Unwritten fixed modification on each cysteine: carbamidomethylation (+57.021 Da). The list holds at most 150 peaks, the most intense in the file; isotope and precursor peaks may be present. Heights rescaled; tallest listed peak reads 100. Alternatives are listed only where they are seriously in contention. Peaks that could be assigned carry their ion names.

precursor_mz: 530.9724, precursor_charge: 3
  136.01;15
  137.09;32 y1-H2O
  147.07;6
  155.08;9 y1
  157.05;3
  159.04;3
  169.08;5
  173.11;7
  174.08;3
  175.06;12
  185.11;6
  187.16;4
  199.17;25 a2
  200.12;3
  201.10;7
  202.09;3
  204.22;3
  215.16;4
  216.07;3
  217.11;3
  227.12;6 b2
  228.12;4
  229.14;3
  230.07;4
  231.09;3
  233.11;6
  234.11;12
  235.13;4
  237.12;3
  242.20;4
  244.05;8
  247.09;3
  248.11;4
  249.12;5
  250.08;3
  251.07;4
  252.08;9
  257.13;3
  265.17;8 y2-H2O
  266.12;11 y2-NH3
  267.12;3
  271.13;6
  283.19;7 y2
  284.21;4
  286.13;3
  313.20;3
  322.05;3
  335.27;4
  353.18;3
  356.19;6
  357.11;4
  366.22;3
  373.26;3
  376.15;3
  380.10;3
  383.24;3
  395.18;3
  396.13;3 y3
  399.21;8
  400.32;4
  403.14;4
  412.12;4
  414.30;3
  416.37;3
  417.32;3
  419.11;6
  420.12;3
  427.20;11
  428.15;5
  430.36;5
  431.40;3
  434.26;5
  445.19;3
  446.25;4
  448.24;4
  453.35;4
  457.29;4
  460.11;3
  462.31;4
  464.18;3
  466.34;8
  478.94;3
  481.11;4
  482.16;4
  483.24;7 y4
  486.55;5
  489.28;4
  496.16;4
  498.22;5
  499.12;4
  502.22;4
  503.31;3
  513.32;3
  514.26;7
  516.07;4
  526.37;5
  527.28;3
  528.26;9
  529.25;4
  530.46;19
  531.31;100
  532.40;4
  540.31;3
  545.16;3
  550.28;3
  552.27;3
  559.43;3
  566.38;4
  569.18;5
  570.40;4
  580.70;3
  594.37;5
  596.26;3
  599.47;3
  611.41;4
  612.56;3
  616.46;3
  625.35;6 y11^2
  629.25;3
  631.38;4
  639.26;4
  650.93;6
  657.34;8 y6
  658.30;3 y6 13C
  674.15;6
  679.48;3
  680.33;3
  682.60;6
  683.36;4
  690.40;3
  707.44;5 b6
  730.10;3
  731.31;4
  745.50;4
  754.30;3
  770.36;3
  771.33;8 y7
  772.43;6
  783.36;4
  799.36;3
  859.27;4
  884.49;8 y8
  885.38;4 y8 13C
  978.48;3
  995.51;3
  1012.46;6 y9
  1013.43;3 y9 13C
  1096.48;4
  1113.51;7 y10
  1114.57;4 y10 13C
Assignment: IIDK(+8.01)TQLNSSSLQK(+8.01)
Confidence: 0.99
Modified residues: a heavy SILAC label on K4 and a heavy SILAC label on K14
Molecular formula: C55[13C]12H119N15[15N]4O24
Calculated monoisotopic mass: 1589.8959 Da
Bond coverage: 11 of 13
Protein match: Serine/threonine-protein kinase MARK2 (MARK2, Q7KZI7)
Protein positions: 83-96
Species: Homo sapiens
Measured neutral mass: 1589.895 Da
Order not fixed by the main ion series: none

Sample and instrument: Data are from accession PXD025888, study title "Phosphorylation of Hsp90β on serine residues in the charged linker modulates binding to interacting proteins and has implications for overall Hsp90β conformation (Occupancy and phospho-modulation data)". Biological source: Homo sapiens. The data come from Orbitrap Fusion. MS2 resolution: low (0.5 m/z tolerance).